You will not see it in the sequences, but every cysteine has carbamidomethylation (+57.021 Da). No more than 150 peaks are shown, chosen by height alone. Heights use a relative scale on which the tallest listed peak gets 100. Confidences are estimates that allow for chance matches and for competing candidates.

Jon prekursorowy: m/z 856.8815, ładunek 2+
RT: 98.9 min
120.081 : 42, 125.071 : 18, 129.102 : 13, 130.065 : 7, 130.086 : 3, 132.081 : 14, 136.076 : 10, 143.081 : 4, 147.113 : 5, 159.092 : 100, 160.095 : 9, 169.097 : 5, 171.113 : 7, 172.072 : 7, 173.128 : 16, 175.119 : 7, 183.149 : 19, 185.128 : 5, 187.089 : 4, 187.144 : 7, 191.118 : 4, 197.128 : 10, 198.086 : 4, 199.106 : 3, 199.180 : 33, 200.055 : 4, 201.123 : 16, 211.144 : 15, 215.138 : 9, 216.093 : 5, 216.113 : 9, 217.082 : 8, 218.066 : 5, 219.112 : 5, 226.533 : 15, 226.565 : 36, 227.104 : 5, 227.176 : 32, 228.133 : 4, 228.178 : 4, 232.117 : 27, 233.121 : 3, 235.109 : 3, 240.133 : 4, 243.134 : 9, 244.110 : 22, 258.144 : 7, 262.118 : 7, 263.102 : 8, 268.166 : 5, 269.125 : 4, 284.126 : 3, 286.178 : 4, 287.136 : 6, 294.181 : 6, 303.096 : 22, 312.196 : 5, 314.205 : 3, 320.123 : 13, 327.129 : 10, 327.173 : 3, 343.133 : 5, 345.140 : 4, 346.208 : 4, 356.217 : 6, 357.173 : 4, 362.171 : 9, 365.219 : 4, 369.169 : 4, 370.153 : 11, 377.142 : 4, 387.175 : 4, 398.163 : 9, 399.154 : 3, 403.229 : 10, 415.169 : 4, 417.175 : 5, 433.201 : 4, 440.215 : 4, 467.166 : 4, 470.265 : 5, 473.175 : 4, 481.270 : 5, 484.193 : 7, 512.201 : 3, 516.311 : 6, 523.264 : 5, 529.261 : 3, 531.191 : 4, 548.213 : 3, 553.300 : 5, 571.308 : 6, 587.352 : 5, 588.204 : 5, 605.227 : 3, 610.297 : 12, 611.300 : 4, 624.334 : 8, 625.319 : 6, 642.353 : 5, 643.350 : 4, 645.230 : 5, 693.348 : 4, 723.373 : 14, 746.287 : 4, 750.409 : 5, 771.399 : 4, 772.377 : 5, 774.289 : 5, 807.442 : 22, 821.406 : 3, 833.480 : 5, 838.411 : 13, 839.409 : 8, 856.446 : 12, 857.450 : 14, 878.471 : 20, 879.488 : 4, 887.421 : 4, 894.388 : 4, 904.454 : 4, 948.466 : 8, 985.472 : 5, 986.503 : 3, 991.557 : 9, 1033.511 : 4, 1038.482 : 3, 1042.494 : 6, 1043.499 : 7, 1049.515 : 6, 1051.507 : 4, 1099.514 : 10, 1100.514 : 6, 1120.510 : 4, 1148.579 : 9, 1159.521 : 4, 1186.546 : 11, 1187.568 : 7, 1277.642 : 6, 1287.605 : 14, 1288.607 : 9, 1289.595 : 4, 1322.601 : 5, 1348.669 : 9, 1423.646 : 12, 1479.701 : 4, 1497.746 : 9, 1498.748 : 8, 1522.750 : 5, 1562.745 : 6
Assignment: LLENTAFDFNGNGWD
Match confidence: 95%
PTMs: none; Formula: C77H105N19O26; Calculated mass: 1711.7478 Da; Mass error: +0.4 ppm; Bonds covered: 9 of 14; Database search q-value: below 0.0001; Measured neutral mass: 1711.748 Da; Stretches of unproven order: F7-F9, G11-N12, W14-D15
Peaks accounted for: 120.081 = imm(F); 159.092 = imm(W); 160.095 = imm(W) iso1; 199.180 = a2; 227.176 = b2; 228.178 = b2 iso1; 269.125 = int NTA-H2O; 287.136 = int NTA; 320.123 = y2; 327.129 = int ENT-H2O; 343.133 = int NGNG; 345.140 = int ENT; 356.217 = b3; 377.142 = y3; 415.169 = int GNGW; 470.265 = b4; 473.175 = y4-H2O; 548.213 = y5; 553.300 = b5-H2O; 571.308 = b5; 624.334 = b6-H2O; 625.319 = b6-NH3; 642.353 = b6; 645.230 = y6-NH3; 771.399 = b7-H2O; 772.377 = b7-NH3; 887.421 = b8-NH3; 1033.511 = b9-H2O; 1051.507 = b9

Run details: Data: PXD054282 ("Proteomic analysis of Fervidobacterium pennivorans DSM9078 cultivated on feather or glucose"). The sample was taken from Fervidobacterium pennivorans DSM 9078. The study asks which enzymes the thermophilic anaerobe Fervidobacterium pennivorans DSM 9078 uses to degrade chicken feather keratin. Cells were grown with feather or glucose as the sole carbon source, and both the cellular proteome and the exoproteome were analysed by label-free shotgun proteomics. Sample details: strain: DSM 9078; genome: CP003260. Cleaved with trypsin. The mass spectrometer used for acquisition was Orbitrap Exploris 480.